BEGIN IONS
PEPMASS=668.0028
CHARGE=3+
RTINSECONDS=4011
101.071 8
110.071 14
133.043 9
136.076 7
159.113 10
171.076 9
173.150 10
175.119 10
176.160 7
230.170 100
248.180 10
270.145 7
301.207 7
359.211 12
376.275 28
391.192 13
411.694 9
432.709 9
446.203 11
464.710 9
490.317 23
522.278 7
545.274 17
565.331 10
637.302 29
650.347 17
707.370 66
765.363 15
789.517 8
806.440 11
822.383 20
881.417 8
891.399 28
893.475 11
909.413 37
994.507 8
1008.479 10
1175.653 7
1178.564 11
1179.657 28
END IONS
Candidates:
  (tmt)-EYDQGSVTSVGC(cam)NK(tmt): 99%
Protein's organism: Equus caballus
Precursor neutral mass: 2000.987 Da
Fragment matches:
230.170: whole tag
707.370: y_4
909.413: b_6
637.302: b_3
891.399: b_6-H2O
376.275: y_1
490.317: y_2
822.383: b_5
650.347: y_3
765.363: b_4
359.211: b_1
806.440: y_5
893.475: y_6
1178.564: b_9-H2O
1008.479: b_7
133.043: Imm-C(cam)
101.071: Imm-Q
881.417: a_6
994.507: y_7
522.278: b_2
136.076: Imm-Y

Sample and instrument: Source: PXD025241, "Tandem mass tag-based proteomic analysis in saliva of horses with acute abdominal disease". In terms of species, the sample is from Equus caballus. Conditions of this sample: material: saliva; mixed conditions: acute abdominal disease and healthy horses with pooled internal standard. Digestion of the proteins employed trypsin. Recorded on Q Exactive Plus.